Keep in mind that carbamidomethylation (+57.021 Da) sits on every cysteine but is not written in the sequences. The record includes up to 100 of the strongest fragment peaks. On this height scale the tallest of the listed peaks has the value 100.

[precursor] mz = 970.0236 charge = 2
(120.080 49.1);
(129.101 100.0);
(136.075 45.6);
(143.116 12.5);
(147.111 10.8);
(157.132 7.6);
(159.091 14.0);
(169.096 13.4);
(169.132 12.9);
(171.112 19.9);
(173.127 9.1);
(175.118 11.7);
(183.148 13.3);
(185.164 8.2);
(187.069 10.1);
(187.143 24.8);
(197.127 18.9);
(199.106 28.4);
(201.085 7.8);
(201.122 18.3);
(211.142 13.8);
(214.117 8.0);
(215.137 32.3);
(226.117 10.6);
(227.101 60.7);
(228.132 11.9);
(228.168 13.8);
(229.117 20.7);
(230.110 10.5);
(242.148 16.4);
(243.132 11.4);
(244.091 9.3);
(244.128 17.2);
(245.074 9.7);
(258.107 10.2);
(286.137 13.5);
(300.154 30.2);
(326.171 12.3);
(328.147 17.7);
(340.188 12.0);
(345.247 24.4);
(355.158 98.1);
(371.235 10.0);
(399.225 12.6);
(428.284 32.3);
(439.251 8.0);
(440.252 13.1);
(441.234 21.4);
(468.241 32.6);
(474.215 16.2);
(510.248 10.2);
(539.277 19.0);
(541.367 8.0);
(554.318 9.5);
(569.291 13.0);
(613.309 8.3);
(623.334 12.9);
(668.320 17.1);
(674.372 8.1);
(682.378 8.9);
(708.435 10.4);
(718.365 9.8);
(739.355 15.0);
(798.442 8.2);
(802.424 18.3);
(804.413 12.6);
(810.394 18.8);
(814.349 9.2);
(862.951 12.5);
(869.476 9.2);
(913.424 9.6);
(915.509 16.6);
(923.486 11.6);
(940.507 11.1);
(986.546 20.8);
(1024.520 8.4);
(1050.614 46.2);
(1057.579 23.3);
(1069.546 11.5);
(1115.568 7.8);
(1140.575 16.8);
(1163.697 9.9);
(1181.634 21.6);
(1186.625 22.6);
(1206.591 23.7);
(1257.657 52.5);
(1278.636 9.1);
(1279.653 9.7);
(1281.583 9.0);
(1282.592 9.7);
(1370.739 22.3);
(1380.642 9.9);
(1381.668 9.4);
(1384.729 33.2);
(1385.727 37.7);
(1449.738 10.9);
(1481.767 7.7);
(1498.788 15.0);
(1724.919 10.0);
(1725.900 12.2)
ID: LTPEQIAEAALQDDVKVV (confidence 0.99)
Mods: none
Chemical formula: C85H143N21O30
Calculated mass: 1938.0310 Da
Precursor mass error: +0.9 ppm
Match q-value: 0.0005
Neutral mass: 1938.033 Da
Peptide ends: one end was not made by the enzyme
Residues the ladder does not order: L1-T2, P3-E4, D13-V15, K16-V18
Peak identities: 345.25 y3 +KVV; 674.37 y6 +DDV; 802.42 y7 +Q; 915.51 y8 +L; 986.55 y9 +A; 1057.58 y10 +A; 1186.63 y11 +E; 1257.66 y12 +A; 1370.74 y13 +I; 1498.79 y14 +Q; 1724.92 y16 +PE; 862.95 y16^2; 215.14 b2 +LT; 441.23 b4 +PE; 569.29 b5 +Q; 682.38 b6 +I; 1024.52 b10; 1481.77 y14-17; 197.13 b2-18; 187.14 a2; 328.15 internal TPE; 355.16 internal PEQ; 468.24 internal PEQI; 539.28 internal PEQIA; 668.32 internal PEQIAE

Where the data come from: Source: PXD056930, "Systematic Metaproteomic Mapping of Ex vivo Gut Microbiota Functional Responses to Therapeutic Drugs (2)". The study tests how 312 therapeutic compounds affect the metaproteomes of six ex vivo cultured human gut microbiota, looking at functional redundancy and antimicrobial resistance proteins. This deposit holds two label-free runs from the drug-screen plates. Experimental condition: organism: human gut metagenome; material: feces (ex vivo cultured gut microbiota). Digest: trypsin. Which instrument and fragmentation? Orbitrap Exploris 480 and HCD.